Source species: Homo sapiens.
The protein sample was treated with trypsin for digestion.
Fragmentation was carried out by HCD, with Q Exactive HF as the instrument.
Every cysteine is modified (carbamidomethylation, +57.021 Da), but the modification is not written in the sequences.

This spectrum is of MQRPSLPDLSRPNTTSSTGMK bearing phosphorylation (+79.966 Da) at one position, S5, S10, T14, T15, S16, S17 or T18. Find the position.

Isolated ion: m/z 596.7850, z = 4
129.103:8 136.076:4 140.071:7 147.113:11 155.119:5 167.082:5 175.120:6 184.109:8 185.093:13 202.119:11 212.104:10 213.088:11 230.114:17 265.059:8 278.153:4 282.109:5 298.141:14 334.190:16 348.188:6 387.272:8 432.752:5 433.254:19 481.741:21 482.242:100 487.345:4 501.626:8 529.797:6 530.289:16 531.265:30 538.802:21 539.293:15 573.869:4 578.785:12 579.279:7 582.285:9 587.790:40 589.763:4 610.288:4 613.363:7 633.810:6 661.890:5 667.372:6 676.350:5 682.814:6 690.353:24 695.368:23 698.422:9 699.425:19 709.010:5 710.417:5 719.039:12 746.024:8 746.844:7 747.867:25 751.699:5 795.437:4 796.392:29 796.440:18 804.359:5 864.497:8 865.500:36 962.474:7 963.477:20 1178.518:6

The evidence from y15+++ at 531.265, y14++ at 747.867 and y15++ at 796.392 fits S5 and not S10. Fits S5, not T14: y15+++ at 531.265, y14++ at 747.867 and y15++ at 796.392. Judged by y15+++ at 531.265, y14++ at 747.867 and y15++ at 796.392, the fit is to S5 and not to T15. S5 is the site: MQRPS[Phospho]LPDLSRPNTTSSTGMK.

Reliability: confident, 99%
Fragment matches: 147.113: y1 | 278.153: y2 | 610.288: y6 | 633.810: y12++ | 690.353: y13++ | 747.867: y14++ | 796.392: y15++ | 531.265: y15+++ | 709.010: y19+++ | 751.699: y20+++ | 129.103: y1-H2O | 582.285: b5-H3PO4 | 695.368: b6-H3PO4 | 348.188: b6-H3PO4++